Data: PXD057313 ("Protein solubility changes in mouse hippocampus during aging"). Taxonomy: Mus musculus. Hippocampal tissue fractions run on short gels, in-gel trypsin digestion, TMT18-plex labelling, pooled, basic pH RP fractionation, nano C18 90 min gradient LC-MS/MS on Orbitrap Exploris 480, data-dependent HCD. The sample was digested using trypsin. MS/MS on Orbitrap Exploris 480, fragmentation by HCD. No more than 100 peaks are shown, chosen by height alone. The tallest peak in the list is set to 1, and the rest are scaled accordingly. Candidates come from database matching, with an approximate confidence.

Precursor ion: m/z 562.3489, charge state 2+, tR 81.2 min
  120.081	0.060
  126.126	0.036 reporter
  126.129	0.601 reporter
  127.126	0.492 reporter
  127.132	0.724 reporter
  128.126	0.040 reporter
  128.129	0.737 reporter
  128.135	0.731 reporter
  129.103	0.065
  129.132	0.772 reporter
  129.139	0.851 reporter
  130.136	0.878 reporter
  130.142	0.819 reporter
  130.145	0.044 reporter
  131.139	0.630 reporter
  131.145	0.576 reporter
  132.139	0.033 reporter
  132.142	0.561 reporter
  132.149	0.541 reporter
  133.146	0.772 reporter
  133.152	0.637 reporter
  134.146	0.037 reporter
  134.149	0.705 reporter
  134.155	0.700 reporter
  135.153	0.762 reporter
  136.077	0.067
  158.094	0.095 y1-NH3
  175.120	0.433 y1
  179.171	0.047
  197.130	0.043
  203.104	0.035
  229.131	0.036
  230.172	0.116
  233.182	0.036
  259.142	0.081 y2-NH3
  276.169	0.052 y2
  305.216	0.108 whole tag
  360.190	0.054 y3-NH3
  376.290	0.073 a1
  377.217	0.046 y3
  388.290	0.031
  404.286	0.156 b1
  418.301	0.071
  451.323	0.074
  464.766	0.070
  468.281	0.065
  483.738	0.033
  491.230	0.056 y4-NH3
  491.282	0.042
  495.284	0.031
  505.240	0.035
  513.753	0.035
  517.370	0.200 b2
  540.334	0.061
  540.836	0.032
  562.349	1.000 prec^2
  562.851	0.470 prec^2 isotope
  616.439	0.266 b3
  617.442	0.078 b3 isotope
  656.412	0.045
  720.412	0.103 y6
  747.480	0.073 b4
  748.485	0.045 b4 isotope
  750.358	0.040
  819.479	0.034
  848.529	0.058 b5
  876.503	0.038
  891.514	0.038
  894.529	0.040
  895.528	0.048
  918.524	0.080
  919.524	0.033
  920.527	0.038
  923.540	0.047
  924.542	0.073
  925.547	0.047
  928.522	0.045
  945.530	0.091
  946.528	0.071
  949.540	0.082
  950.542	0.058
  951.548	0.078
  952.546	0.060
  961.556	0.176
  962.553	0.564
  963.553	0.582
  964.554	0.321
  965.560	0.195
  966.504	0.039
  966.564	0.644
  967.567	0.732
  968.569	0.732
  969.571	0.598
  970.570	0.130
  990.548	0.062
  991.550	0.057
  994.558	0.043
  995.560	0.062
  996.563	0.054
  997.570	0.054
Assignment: (tmtpro)-VIVMTTR
Est. probability: 99%
Formula: C43[13C]7H91N11[15N]2O13S; Theoretical neutral mass: 1122.6756 Da; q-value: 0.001; Residues the ladder does not order: none